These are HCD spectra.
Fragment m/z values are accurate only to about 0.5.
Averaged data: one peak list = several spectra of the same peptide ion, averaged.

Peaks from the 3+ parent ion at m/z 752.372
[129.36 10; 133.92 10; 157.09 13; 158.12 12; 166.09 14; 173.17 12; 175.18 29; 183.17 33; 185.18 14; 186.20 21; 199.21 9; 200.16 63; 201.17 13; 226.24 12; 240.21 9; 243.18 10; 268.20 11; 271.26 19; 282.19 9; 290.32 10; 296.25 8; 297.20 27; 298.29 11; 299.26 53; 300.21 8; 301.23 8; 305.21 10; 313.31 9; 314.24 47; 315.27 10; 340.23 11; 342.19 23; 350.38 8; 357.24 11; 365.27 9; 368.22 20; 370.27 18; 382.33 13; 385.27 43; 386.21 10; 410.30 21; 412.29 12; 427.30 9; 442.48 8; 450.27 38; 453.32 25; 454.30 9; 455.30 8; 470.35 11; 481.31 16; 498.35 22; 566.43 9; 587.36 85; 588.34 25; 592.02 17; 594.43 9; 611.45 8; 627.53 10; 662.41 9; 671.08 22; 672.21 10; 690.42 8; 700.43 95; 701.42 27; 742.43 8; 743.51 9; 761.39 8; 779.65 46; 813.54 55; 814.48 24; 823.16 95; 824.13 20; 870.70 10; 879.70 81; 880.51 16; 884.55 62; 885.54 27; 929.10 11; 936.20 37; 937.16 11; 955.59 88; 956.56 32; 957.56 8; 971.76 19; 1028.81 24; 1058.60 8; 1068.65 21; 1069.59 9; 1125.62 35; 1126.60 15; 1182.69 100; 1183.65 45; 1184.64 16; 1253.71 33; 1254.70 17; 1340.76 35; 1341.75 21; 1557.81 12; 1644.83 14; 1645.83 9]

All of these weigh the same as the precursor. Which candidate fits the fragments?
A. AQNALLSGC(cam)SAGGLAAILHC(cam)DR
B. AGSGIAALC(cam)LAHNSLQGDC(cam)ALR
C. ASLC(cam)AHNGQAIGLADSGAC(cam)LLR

Candidate A, AQNALLSGC(cam)SAGGLAAILHC(cam)DR. In terms of matched b and y ions, the counts are 31 for A, 7 for B and 5 for C.

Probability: 99%
Assigned peaks:
175.18	y1+
290.32	y2+
450.27	y3+
587.36	y4+
700.43	y5+
813.54	y6+
884.55	y7+
955.59	y8+
1068.65	y9+
1125.62	y10+
1182.69	y11+
592.02	y11++
1253.71	y12+
627.53	y12++
1340.76	y13+
671.08	y13++
1557.81	y15+
779.65	y15++
1644.83	y16+
823.16	y16++
879.70	y17++
936.20	y18++
971.76	y19++
1028.81	y20++
200.16	b2+
314.24	b3+
385.27	b4+
498.35	b5+
611.45	b6+
183.17	b2-NH3+
296.25	b3-H2O+
297.20	b3-NH3+
368.22	b4-NH3+
481.31	b5-NH3+
357.24	a4+
470.35	a5+
594.43	b6-NH3+ or b13++
386.21	b4+ iso1
588.34	y4+ iso1
701.42	y5+ iso1
814.48	y6+ iso1
885.54	y7+ iso1
956.56	y8+ iso1
1069.59	y9+ iso1
1126.60	y10+ iso1
1183.65	y11+ iso1
1254.70	y12+ iso1
1341.75	y13+ iso1
1645.83	y16+ iso1